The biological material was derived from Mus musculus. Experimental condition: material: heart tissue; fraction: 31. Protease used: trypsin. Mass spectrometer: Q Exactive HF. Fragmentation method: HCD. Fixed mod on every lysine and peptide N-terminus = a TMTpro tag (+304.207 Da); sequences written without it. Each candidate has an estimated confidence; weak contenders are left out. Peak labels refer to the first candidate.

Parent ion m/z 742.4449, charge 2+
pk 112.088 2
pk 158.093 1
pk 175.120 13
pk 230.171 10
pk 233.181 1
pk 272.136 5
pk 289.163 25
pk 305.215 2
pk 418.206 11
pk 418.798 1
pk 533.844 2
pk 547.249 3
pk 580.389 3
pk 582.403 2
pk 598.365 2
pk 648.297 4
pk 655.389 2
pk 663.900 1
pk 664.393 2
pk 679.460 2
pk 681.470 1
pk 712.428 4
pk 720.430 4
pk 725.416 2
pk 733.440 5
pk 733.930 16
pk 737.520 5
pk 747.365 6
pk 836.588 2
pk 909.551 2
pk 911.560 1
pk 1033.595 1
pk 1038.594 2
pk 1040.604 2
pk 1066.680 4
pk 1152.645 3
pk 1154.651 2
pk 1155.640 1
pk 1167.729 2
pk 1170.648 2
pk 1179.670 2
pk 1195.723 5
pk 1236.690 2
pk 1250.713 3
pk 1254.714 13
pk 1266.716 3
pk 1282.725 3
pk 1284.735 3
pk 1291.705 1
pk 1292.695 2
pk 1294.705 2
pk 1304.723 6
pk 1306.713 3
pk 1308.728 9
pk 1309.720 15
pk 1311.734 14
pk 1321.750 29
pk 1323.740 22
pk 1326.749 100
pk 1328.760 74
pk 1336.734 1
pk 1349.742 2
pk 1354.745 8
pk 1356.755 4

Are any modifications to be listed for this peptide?
None.

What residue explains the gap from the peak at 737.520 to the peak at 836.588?
The residue mass of valine (V) is 99.068, which matches the gap of 99.068.

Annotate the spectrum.
y1+ 175.120, y2+ 289.163, y3+ 418.206, y4+ 547.249, y5+ 648.297, y6+ 747.365, b1+ 737.520, b2+ 836.588, b4+ 1066.680, b4++ 533.844, b5+ 1195.723, b5++ 598.365, b6++ 655.389, y1-NH3+ 158.093, y2-NH3+ 272.136, a5+ 1167.729, parent-H2O++ 733.440, parent-NH3++ 733.930, imm. R-NH3 112.088, tag ion 305.215

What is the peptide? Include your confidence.
  KVTEENR	99%

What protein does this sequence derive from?
Thrombospondin-1 (Thbs1, P35441), residues 300 to 306.

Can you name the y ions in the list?
y1, y2, y3, y4, y5 and y6.

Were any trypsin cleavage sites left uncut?
Yes; the enzyme missed 1, after K1.

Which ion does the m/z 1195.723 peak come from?
m/z 1195.723 is b5+: the first 5 residues (KVTEE), charge 1+.